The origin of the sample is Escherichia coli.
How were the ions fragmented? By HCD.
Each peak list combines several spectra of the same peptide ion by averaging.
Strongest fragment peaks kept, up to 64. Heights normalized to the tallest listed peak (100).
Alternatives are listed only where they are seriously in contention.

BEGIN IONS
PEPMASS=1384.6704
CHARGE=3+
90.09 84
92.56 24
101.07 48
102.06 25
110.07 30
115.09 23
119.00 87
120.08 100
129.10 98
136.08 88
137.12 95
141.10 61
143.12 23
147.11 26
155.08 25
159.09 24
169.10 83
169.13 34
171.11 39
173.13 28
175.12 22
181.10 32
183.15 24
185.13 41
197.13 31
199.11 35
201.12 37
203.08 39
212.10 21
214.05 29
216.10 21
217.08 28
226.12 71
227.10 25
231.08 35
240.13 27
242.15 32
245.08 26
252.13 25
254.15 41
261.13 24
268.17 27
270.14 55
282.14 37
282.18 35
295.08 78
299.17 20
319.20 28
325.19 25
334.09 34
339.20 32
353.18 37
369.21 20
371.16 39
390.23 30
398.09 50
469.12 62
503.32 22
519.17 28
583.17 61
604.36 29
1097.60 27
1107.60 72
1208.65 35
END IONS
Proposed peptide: M[Oxidation]M[Oxidation]CANPQLNELDNTISEMLKEGAQVDLTANQLTLATAK
Probability correct: 60%
Runners-up: none
Marked peaks:
y(1)-H2O: 129.10
b(2): 295.08
b(4): 469.12
b(5): 583.17
b(3): 398.09
imm. Q: 101.07
y(2)-NH3: 201.12
b(2)-CH4SO: 231.08
b(3)-CH4SO: 334.09
y(4): 390.23
y(6): 604.36
y(3): 319.20
b(5)-CH4SO: 519.17
y(1): 147.11
imm. E: 102.06
y(5): 503.32